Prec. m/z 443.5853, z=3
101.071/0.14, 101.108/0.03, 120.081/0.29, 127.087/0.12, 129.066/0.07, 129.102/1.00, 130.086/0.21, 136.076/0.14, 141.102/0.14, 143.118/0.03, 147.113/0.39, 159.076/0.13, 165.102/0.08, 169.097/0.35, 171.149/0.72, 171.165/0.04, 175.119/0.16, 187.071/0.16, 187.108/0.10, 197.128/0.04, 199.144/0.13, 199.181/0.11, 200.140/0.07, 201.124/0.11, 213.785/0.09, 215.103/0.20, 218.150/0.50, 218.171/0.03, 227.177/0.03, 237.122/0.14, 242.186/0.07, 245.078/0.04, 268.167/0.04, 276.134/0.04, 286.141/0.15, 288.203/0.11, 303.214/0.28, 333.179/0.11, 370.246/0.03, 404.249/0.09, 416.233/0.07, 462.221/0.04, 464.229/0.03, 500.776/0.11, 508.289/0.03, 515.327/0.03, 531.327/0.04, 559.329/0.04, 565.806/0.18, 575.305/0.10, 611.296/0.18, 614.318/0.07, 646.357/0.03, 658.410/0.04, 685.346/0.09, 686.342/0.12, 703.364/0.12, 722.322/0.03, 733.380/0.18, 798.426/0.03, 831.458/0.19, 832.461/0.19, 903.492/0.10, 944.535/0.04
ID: VVDALKQIEDAK
How sure: confident, 99%
Modifications: none; Chemical formula: C58H101N15O20; Precursor mass error: -0.5 ppm; Matched intensity: 54%; Backbone bonds with an ion: 10 of 11; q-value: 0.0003; Order not shown by the fragments: none
Fragment matches: 101.071 = Imm-Q | 101.108 = Imm-K | 129.102 = y1-H2O | 130.086 = y1-NH3 | 147.113 = y1 | 171.149 = a2 | 199.144 = b2 | 200.140 = y2-H2O | 201.124 = y2-NH3 | 218.150 = y2 | 286.141 = internal VDA | 333.179 = y3 | 370.246 = internal LKQ | 416.233 = y7(2+) | 462.221 = y4 | 508.289 = y9(2+) | 565.806 = y10(2+) | 575.305 = y5 | 685.346 = y6-H2O | 686.342 = y6-NH3 | 703.364 = y6 | 831.458 = y7 | 832.461 = y7 isotope | 944.535 = y8

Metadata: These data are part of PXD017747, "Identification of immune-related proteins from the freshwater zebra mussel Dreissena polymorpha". Species: Dreissena polymorpha. The protease used was trypsin. The peptides were measured on Q Exactive HF.